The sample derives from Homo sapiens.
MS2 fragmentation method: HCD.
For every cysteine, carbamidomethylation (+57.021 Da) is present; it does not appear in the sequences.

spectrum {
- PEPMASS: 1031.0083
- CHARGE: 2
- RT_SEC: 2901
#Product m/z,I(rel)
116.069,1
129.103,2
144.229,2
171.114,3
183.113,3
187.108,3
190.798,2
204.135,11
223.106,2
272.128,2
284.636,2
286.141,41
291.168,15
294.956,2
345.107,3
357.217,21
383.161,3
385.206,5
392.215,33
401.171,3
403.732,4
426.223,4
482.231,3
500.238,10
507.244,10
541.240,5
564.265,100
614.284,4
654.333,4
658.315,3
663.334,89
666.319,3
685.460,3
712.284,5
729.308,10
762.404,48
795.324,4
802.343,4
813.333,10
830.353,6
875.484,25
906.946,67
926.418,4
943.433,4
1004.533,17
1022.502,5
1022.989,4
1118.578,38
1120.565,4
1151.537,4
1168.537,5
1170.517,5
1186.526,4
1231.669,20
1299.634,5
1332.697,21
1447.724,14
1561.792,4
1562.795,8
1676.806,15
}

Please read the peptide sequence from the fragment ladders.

The neutral mass of the precursor (m/z 1031.0083, 2+) is 2060.002 Da.

y series, C-terminal end first, starting from the mass of water plus a proton (19.018):
y2 204.135: +185.117 = maybe G + K; order not shown
y3 291.168: +87.033 = S
y4 392.215: +101.047 = T
y5 507.244: +115.029 = D
y6 564.265: +57.021 = G
y7 663.334: +99.069 = V
y8 762.404: +99.070 = V
y9 875.484: +113.080 = L/I
y10 1004.533: +129.049 = E
y11 1118.578: +114.045 = N
y12 1231.669: +113.091 = L/I
y? 1561.792: +330.123 = an unresolved gap
y? 1676.806: +115.014 = D
Final y -> MH+: 384.20 = an unresolved gap

b series, read from the N-terminus, starting from a proton (1.007):
b2 171.114: +170.107 = maybe A + V, or G + L/I; order not shown
b3 286.141: +115.027 = D
b4 385.206: +99.065 = V
b5 500.238: +115.032 = D
b6 614.284: +114.046 = N
b7 729.308: +115.024 = D
b8 830.353: +101.045 = T
b9 943.433: +113.080 = L/I
b11 1186.526: +243.093 = maybe D + Q, or E + N, or G + W; order not shown

Putting the steps together: (170.107 Da)DVDNDTLNELVVGDTS(185.117 Da). This is not a full sequence. Each L may be isoleucine.

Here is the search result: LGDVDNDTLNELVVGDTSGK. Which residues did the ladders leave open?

LG accounts for the 170.107 gap (calc. 170.106).
GK accounts for the 185.117 gap (calc. 185.116).
Its calculated mass is 2059.991 Da, and the precursor gives 2060.002.

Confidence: confident
Labelled peaks: 129.103 y1-H2O; 171.114 b2; 187.108 y2-NH3; 204.135 y2; 272.128 int GDV; 286.141 b3; 291.168 y3; 345.107 int DND; 357.217 a4; 385.206 b4; 392.215 y4; 482.231 b5-H2O; 500.238 b5; 507.244 y5; 564.265 y6; 614.284 b6; 663.334 y7; 712.284 b7-NH3; 729.308 b7; 762.404 y8; 813.333 b8-NH3; 830.353 b8; 875.484 y9; 926.418 b9-NH3; 943.433 b9; 1004.533 y10; 1022.502 precursor-NH3^2; 1118.578 y11; 1186.526 b11; 1231.669 y12; 1332.697 y13; 1447.724 y14; 1561.792 y15; 1562.795 y15 isotope; 1676.806 y16